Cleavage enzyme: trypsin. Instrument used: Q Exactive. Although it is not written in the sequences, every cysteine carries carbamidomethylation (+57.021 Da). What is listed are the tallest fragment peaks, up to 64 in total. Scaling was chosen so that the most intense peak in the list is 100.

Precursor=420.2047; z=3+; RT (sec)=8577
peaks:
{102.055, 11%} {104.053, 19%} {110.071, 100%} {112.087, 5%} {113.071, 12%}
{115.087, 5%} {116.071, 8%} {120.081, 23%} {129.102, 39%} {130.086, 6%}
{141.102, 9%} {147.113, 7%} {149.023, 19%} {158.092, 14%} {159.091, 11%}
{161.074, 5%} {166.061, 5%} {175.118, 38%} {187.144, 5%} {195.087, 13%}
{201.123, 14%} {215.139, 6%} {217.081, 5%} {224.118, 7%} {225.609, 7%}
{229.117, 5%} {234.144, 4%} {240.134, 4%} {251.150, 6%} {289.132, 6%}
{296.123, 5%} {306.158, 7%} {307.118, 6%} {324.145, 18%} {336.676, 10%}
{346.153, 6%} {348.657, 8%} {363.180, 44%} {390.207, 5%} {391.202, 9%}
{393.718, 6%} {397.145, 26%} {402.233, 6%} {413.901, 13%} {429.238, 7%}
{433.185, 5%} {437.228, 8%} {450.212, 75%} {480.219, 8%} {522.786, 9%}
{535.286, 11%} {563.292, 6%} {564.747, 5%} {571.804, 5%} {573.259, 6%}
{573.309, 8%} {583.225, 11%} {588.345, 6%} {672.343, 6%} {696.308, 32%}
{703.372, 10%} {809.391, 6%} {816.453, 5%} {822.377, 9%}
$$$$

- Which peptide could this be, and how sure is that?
  IWHGSDLSGMR (high)

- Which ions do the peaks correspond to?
  imm M 104.053
imm H 110.071
imm R-NH3 112.087
y1-NH3 158.092
imm W 159.091
y1 175.118
int HG 195.087
int LS 201.123
y4++ 225.609
int DL 229.117
y2-NH3 289.132
y2 306.158
int WH 324.145
y3-NH3 346.153
b6++ 348.657
y3 363.180
int HGSD 397.145
y4-NH3 433.185
b3 437.228
y4 450.212
y9++ 480.219
y5 563.292
y10-NH3++ 564.747
y10++ 573.259
b6 696.308
b7 809.391
y8 822.377